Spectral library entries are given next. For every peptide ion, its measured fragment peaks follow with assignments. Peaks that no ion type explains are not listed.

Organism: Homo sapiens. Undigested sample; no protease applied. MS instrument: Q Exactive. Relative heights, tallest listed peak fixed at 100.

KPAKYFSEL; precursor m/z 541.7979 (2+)
120.078	20	imm. F
132.102	23	y1
136.075	15	imm. Y
226.155	6	b2
243.134	15	y2-H2O
297.193	12	b3
658.316	7	y5
735.422	10	b6
786.411	9	y6
822.457	9	b7
857.442	22	y7
951.498	10	b8
954.492	100	y8
Estimated confidence: almost certain